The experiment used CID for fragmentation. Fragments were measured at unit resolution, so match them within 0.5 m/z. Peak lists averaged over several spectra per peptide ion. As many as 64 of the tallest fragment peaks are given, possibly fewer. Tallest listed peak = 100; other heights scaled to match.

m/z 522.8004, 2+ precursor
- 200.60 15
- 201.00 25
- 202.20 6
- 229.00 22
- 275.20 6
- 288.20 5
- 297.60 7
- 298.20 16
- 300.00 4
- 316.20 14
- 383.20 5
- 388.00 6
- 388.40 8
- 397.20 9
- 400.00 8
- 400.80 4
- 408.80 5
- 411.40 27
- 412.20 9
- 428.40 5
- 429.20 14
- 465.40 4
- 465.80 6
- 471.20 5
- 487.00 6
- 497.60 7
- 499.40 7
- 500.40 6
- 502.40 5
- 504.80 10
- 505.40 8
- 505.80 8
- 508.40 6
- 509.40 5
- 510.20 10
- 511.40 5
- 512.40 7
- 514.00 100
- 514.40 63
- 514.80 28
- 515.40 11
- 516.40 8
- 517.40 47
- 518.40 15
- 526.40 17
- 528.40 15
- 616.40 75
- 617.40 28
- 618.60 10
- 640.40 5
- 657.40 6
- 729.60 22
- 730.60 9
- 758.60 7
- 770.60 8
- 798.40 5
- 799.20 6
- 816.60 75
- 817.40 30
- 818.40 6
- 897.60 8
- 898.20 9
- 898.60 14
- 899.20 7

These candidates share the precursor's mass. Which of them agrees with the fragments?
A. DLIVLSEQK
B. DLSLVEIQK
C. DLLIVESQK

B: DLSLVEIQK. Matched b and y ions by option: 7 for A, 15 for B and 7 for C.

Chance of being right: 0.99
Labelled peaks: {"precursor-H2O^2": 514.00, "y7": 816.60, "y5": 616.40, "y4": 517.40, "y7 iso1": 817.40, "y5 iso1": 617.40, "b4-H2O": 411.40, "y6": 729.60, "b3-H2O": 298.20, "b5": 528.40, "y4 iso1": 518.40, "b8": 898.60, "b4": 429.20, "b3": 316.20, "y6 iso1": 730.60, "b4-H2O iso1": 412.20, "y7-H2O^2": 400.00, "y3": 388.40, "b7": 770.60, "y4-H2O": 499.40, "y2": 275.20, "b6": 657.40, "a3": 288.20, "y7^2": 408.80, "y8^2": 465.40}